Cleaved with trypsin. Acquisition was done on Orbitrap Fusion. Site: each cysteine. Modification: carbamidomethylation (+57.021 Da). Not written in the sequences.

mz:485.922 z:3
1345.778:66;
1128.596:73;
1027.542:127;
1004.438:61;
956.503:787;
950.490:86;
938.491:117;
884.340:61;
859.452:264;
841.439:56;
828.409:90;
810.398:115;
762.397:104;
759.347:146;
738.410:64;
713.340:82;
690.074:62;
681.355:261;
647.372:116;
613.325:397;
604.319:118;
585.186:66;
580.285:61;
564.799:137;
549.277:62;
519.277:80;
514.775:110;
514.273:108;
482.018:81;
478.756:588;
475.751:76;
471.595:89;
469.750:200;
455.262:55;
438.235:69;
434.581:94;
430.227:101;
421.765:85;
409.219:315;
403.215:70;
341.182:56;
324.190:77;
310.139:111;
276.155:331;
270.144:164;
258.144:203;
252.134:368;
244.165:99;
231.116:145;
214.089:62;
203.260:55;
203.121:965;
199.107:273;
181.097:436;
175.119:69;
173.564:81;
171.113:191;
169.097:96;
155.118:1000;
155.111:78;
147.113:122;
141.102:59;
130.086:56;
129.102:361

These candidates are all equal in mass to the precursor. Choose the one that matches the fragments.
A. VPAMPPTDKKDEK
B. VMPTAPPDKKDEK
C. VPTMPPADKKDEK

Answer: B, VMPTAPPDKKDEK. Matched ions (b and y): 6 for A, 16 for B and 8 for C.

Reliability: 0.99
Assignments:
147.11,y(1) +K
276.16,y(2) +E
519.28,y(4) +KD
647.37,y(5) +K
324.19,y(5)++
762.40,y(6) +D
859.45,y(7) +P
430.23,y(7)++
956.50,y(8) +P
478.76,y(8)++
1027.54,y(9) +A
514.27,y(9)++
1128.60,y(10) +T
564.80,y(10)++
613.33,y(11)++ +P
409.22,y(11)+++
231.12,b(2) +VM
129.10,y(1)-H2O
130.09,y(1)-NH3
258.14,y(2)-H2O
841.44,y(7)-H2O
938.49,y(8)-H2O
469.75,y(8)-H2O++
604.32,y(11)-H2O++
203.12,a(2)
141.10,int(AP-CO)
169.10,int(AP)
171.11,int(PT-CO)
181.10,int(PT-H2O)
199.11,int(PT)
252.13,int(PTA-H2O)
270.14,int(PTA)
310.14,int(PPD)
341.18,int(PDK)
438.24,int(PPDK)
681.36,int(PPDKKD)
514.78,y(9)++ isotope